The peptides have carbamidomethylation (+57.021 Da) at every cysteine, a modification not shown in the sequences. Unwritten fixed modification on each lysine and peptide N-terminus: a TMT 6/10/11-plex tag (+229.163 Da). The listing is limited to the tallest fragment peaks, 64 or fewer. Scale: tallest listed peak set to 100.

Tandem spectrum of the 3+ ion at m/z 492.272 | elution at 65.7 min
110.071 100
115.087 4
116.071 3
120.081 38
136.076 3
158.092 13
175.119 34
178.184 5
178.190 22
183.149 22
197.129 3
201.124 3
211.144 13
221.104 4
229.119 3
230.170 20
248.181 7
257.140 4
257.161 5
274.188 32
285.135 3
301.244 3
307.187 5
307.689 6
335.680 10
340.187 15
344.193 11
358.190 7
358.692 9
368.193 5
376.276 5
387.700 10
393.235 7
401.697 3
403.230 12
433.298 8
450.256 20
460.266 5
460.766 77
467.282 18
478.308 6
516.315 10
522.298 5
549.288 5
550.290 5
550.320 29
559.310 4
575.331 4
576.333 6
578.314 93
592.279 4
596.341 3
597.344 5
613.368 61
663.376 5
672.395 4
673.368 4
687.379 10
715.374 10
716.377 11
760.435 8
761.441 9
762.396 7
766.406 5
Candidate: YGQHFPIEVR - almost certain
Molecular formula: C66[13C]4H104N17[15N]O17 | Calculated monoisotopic mass: 1473.7931 Da | Explained intensity: 66% | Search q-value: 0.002 | Peptide ends: one end was not made by the enzyme | Order taken from the database: none
Peak identities:
110.071 100 immonium H
115.087 4 unassigned
116.071 3 unassigned
120.081 38 immonium F
136.076 3 immonium Y
158.092 13 y1-NH3
175.119 34 y1
178.184 5 unassigned
178.190 22 unassigned
183.149 22 int. PI-CO
197.129 3 unassigned
201.124 3 int. EV-CO
211.144 13 int. PI
221.104 4 unassigned
229.119 3 int. EV
230.170 20 whole tag
248.181 7 unassigned
257.140 4 int. HF-CO
257.161 5 y2-NH3
274.188 32 y2
285.135 3 int. HF
301.244 3 unassigned
307.187 5 y5^2
307.689 6 unassigned
335.680 10 unassigned
340.187 15 int. PIE
344.193 11 unassigned
358.190 7 b4^2
358.692 9 unassigned
368.193 5 unassigned
376.276 5 unassigned
387.700 10 unassigned
393.235 7 b1
401.697 3 unassigned
403.230 12 y3
433.298 8 unassigned
450.256 20 b2
460.266 5 unassigned
460.766 77 unassigned
467.282 18 unassigned
478.308 6 unassigned
516.315 10 y4
522.298 5 unassigned
549.288 5 unassigned
550.290 5 unassigned
550.320 29 a3
559.310 4 unassigned
575.331 4 unassigned
576.333 6 unassigned
578.314 93 b3
592.279 4 unassigned
596.341 3 y5-NH3
597.344 5 unassigned
613.368 61 y5
663.376 5 unassigned
672.395 4 unassigned
673.368 4 unassigned
687.379 10 a4
715.374 10 b4
716.377 11 unassigned
760.435 8 y6
761.441 9 unassigned
762.396 7 unassigned
766.406 5 unassigned

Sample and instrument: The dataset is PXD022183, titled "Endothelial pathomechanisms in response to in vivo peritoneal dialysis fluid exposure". The sample analysed here came from Homo sapiens. The enzyme used for digestion was trypsin. Spectra were acquired by HCD fragmentation; the instrument was Q Exactive.